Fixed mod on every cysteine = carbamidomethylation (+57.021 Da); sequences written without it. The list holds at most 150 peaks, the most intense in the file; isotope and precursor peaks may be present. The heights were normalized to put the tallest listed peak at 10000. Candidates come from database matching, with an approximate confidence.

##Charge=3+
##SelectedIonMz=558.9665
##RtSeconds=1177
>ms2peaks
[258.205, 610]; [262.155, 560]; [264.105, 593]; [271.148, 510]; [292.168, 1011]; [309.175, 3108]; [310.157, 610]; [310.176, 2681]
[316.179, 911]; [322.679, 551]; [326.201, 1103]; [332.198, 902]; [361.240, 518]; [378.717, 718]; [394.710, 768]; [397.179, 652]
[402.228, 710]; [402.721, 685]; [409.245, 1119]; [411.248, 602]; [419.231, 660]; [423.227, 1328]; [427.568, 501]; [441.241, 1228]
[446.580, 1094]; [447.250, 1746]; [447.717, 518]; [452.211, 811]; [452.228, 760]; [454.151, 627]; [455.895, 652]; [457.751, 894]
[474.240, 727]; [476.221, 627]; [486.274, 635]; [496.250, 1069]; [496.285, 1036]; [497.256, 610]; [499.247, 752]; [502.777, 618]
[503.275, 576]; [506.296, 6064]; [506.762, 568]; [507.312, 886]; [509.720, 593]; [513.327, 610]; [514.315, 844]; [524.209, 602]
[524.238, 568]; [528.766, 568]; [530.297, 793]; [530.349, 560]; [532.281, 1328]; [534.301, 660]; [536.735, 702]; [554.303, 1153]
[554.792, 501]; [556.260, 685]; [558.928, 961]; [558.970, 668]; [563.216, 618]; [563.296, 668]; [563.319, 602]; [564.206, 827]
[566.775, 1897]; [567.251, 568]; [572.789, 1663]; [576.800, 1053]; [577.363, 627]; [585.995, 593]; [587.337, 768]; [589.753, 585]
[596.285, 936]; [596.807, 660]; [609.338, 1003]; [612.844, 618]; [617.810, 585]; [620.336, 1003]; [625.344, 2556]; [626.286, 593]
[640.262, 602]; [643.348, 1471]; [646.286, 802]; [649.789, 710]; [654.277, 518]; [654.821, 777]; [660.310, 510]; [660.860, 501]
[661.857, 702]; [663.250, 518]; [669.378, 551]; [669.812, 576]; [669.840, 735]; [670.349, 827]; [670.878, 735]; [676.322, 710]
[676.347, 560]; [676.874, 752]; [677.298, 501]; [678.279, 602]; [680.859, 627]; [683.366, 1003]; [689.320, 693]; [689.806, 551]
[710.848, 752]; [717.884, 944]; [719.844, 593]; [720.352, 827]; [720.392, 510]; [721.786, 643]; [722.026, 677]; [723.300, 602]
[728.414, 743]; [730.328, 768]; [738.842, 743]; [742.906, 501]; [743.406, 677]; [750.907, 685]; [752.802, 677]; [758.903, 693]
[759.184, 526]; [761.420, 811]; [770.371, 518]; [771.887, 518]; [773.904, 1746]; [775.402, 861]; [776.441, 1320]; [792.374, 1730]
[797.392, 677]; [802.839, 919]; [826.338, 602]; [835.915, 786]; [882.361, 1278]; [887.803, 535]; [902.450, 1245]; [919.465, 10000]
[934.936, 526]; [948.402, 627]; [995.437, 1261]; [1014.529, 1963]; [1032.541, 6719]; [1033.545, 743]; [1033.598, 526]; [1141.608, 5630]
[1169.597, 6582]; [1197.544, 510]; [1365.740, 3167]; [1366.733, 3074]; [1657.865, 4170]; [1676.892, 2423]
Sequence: KLRDQYDLHPVYK
Confidence: secure
Not ruled out: n/a
Theoretical neutral mass: 1673.8889 Da
Mass error: -6.7 ppm
Explained intensity: 34%
Bonds covered: 7 of 12
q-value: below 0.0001
Order not shown by the fragments: L2-Y6, Y12-K13
What each peak is:
378.72,y6 2+
402.72,b6 2+
409.25,y3
496.29,b4-NH3
506.30,y4
558.97,p 3+
572.79,y9-H2O 2+
576.80,b9-NH3 2+
643.35,y5
683.37,b11 2+
773.90,y12 2+
902.45,b7-NH3
919.47,b7
1014.53,b8-H2O
1032.54,b8
1033.55,b8 13C
1141.61,a9
1169.60,b9
1365.74,b11
1366.73,b11 13C

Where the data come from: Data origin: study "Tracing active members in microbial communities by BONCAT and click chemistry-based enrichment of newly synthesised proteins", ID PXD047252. Species listed for the study: Saccharomyces cerevisiae and Escherichia coli str. K-12 substr. W3110. Sample conditions: extract: newly synthesised protein eluate (amino acid-blocked streptavidin beads). Protease for the digest: trypsin. Mass spectrometer used: Bruker Daltonics timsTOF series.